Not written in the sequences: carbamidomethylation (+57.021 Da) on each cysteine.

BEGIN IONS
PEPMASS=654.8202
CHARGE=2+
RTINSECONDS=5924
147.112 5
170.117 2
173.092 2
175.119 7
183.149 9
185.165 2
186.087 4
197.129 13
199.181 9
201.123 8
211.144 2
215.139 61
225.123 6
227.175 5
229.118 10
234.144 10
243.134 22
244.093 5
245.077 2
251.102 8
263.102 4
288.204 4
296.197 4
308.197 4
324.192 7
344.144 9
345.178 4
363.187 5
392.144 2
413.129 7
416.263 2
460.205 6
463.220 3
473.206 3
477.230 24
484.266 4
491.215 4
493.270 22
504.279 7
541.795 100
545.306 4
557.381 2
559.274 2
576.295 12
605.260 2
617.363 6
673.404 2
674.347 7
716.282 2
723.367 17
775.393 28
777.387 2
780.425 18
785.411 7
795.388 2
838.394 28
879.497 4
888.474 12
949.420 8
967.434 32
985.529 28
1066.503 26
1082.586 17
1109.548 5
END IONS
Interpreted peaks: 147.112: y(1) | 234.144: y(2) | 363.187: y(3) | 477.230: y(4) | 576.295: y(5) | 723.367: y(6) | 838.394: y(7) | 967.434: y(8) | 1066.503: y(9) | 243.134: b(2) | 345.178: y(3)-18 | 460.205: y(4)-17 | 559.274: y(5)-17 | 949.420: y(8)-18 | 225.123: b(2)-18 | 324.192: b(3)-18 | 215.139: a(2) | 344.144: int. VED | 392.144: int. EDF | 491.215: int. VEDF
Plausible peptides:
1. EIVEDFVNESK (confidence 99%)
Modifications: none | Chemical formula: C57H89N13O22 | Calculated monoisotopic mass: 1307.6245 Da | Error: +1.0 ppm | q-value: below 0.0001 | Protein's organism: Bdellovibrio bacteriovorus | Observed mass: 1307.626 Da
Further peaks fit a co-eluting peptide: LLPPITEEQIR/2 at m/z 654.88, with 175.119: y(1) | 227.175: b(2) | 288.204: y(2) | 416.263: y(3) | 545.306: y(4) | 674.347: y(5) | 775.393: y(6) | 888.474: y(7) | 985.529: y(8) | 1082.586: y(9)

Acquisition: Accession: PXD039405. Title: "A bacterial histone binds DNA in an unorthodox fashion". Sample details: organism: Bdellovibrio bacteriovorus; material: cells; extract: whole cell extract; method: Q Exactive, HCD, 120 min gradient. The proteins had been digested by trypsin. These are HCD spectra.